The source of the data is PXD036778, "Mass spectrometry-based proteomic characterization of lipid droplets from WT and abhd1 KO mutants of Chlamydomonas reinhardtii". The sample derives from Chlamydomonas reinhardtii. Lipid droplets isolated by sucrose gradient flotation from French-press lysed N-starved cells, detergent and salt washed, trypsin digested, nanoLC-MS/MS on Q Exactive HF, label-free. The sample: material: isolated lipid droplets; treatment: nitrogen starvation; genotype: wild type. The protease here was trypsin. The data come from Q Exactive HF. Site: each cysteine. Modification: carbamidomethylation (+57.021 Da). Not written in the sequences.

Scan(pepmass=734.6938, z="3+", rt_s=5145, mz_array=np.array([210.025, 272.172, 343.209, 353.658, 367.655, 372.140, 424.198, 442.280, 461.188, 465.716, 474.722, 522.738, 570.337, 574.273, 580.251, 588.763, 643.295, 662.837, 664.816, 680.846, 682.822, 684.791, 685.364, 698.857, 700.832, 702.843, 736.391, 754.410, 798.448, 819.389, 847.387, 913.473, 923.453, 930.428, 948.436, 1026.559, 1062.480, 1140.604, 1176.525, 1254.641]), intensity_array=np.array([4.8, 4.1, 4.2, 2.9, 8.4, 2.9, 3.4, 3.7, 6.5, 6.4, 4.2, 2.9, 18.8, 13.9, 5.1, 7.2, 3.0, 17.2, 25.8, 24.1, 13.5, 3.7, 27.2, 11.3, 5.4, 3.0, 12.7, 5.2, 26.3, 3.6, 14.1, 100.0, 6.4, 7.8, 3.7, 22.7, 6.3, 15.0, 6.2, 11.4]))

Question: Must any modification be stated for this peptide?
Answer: No, none to report.

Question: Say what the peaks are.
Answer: y2 +PR = 272.17 | y3 +A = 343.21 | y4 +V = 442.28 | y5 +Q = 570.34 | y6 +D = 685.36 | y7 +I = 798.45 | y8 +D = 913.47 | y9 +I = 1026.56 | y10 +N = 1140.60 | y11 +N = 1254.64 | b4 = 461.19 | b5 +L = 574.27 | b6++ +C = 367.66 | b7 +L = 847.39 | b7++ = 424.20 | b8 +T = 948.44 | b8++ = 474.72 | b9 +N = 1062.48 | b10 +N = 1176.53 | b10++ = 588.76 | b3-H2O = 372.14 | b8-H2O++ = 465.72 | b9-H2O++ = 522.74 | b10-NH3++ = 580.25 | a7 = 819.39

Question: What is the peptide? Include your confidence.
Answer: HDHALCLTNNIDIDQVAPR [0.99]

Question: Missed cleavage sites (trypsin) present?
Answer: There are none.

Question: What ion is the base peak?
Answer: The ion observed at m/z 913.473 is y8. It represents the last 8 residues (DIDQVAPR), charge 1+.